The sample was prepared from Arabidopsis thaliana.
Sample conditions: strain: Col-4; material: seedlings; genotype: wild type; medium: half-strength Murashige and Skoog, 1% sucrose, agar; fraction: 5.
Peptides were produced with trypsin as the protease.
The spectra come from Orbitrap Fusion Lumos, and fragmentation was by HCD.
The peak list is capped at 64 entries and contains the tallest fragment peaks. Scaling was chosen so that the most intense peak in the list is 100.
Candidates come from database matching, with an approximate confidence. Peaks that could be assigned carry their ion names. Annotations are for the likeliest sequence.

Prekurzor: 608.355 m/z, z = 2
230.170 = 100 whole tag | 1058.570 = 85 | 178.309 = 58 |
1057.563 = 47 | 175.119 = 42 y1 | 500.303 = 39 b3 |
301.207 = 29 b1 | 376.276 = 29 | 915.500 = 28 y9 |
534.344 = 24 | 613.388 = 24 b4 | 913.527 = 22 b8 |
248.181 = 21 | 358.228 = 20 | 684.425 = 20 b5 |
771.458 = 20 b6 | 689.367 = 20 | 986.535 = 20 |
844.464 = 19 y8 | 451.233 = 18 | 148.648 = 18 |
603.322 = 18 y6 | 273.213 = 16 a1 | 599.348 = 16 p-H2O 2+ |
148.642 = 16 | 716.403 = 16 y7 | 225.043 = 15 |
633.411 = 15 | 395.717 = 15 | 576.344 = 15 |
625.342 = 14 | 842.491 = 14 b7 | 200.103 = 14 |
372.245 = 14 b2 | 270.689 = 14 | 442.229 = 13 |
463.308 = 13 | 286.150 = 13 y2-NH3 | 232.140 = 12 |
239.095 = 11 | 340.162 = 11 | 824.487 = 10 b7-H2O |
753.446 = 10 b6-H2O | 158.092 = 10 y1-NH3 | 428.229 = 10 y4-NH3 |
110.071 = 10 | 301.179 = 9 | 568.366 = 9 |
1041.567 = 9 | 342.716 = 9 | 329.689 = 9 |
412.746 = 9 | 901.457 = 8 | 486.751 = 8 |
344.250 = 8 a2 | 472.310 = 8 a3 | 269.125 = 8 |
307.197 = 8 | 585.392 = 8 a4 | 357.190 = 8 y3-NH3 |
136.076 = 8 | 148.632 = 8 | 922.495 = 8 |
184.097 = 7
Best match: (+229.16)-AAQIASAAQR
Confidence in the match: 99%
Mods: a TMT 6/10/11-plex tag on the N-terminus | Chemical formula: C48[13C]4H91N16[15N]O16 | Share of listed intensity explained: 44% | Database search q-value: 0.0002